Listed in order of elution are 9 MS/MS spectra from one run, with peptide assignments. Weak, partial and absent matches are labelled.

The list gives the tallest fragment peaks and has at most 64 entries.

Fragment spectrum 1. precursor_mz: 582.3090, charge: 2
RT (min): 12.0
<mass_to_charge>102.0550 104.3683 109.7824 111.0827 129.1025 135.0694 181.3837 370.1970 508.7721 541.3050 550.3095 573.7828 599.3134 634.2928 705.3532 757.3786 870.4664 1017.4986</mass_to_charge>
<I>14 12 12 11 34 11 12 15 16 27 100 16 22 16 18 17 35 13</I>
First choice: VRVEDTGLM[Oxidation]K 0.80 / something unlisted 0.20
Peak identities:
- 102.0550: E immonium
- 129.1025: y1-H2O
- 370.1970: b7-H2O++
- 550.3095: precursor-CH4SO++
- 599.3134: b5
- 757.3786: b7
- 870.4664: b8
- 1017.4986: b9

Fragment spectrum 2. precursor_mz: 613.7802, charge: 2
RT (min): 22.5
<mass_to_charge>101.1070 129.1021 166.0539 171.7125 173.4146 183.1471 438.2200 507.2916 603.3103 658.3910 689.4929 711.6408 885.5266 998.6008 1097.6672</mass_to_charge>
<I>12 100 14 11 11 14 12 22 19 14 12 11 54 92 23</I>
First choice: unknown

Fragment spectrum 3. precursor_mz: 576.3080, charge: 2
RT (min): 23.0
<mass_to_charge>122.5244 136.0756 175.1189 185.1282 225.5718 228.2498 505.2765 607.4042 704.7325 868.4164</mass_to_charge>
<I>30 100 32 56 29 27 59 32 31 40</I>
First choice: LAVEYAPNFK 0.90
Chemical formula: C55H82N12O15
Peak identities:
- 136.0756: Y immonium
- 185.1282: b2
- 505.2765: y4
- 868.4164: y7

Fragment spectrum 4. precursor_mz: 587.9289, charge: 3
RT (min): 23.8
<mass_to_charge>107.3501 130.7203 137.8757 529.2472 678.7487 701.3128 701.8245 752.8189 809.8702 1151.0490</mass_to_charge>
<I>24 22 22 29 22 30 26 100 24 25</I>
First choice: GSLCTNEYMAEMTRR 0.60 / something unlisted 0.40
Peak identities:
- 529.2472: y8++
- 701.3128: y11++
- 752.8189: y12++

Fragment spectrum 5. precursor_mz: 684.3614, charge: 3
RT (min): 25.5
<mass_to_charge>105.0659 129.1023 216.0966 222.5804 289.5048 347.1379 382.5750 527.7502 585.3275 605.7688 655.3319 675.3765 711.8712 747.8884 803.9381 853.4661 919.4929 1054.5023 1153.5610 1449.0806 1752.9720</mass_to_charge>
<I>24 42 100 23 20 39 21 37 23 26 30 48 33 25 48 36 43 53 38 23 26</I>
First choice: unknown

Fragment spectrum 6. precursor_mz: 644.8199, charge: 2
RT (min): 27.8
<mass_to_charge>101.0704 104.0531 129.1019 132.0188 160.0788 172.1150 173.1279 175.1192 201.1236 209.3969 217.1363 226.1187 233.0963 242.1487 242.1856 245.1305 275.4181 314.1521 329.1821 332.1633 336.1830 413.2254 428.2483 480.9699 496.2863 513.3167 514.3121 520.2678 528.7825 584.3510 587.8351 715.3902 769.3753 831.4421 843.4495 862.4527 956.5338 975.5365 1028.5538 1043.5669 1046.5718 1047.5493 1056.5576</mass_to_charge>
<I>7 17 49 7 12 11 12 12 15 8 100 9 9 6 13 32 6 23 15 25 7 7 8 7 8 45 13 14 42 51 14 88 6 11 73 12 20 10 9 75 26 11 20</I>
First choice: no confident match
Part of the spectrum fits: MISLQMAPQIR (2+), giving y1 175.1192, b2 245.1305, b3 332.1633, y4 513.3167, y5 584.3510, y6 715.3902, y7 843.4495, y8 956.5338, y9 1043.5669

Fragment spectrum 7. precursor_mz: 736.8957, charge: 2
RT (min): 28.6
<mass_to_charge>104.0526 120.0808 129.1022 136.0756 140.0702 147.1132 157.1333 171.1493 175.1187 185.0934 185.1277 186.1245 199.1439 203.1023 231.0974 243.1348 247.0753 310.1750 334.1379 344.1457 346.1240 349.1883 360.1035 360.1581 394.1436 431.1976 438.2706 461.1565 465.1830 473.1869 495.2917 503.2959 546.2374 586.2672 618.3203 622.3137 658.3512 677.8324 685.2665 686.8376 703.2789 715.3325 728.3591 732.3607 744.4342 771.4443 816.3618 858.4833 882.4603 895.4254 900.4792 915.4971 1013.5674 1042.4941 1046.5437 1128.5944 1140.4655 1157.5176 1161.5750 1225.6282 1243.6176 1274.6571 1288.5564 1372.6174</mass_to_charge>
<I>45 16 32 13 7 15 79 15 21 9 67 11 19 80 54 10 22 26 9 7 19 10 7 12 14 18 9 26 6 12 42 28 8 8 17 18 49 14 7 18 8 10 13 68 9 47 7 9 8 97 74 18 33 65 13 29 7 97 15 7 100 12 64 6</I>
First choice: VVLDMGNGTLANLR 0.90
Chemical formula: C62H109N19O20S
Peak identities:
- 104.0526: M immonium
- 171.1493: a2
- 175.1187: y1
- 199.1439: b2
- 744.4342: y7
- 858.4833: y8
- 915.4971: y9
- 1046.5437: y10
- 1161.5750: y11
- 1274.6571: y12

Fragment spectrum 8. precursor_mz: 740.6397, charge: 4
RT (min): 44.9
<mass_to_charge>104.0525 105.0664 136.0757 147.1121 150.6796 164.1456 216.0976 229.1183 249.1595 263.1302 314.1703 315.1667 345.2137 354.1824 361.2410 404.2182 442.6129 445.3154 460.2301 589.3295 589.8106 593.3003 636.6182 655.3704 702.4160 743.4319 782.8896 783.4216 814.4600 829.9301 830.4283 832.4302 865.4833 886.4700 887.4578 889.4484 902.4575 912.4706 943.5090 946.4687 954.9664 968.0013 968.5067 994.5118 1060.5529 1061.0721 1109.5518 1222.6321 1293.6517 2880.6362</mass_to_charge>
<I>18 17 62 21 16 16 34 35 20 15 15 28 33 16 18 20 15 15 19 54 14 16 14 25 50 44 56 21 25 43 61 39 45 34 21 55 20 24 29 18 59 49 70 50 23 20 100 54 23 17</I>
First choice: LDLAGELEAIYLYDAHVQATDNVVAKK 0.90
Chemical formula: C133H211N33O43
Peak identities:
- 136.0757: Y immonium
- 147.1121: y1
- 229.1183: b2
- 445.3154: y4
- 655.3704: y12++
- 829.9301: y15++
- 830.4283: y15++ M+1
- 886.4700: y16++
- 912.4706: b9
- 968.0013: y17++
- 968.5067: y17++ M+1

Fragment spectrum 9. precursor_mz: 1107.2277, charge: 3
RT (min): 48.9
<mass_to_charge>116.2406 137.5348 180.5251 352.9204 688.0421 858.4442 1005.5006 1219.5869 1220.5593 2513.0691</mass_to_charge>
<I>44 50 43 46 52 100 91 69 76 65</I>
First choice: GGLVDDAALKAALEDGTVAAYVVDFPNEETLR 0.60 / something unlisted 0.40
Peak identities:
- 858.4442: y7
- 1005.5006: y8
- 1219.5869: y10

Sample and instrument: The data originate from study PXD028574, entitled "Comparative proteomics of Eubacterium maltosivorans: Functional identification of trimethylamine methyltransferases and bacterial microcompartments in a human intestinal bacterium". organism=Eubacterium maltosivorans. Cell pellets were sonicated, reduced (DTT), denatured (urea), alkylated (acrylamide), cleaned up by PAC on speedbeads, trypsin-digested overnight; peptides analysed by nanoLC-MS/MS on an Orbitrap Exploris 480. Conditions of this sample: material: cells; medium: basal medium with 2.5 g/L peptone and 2.5 g/L yeast extract; time: late exponential phase. Proteins were subjected to digestion with trypsin. Instrument = Orbitrap Exploris 480; fragmentation = HCD.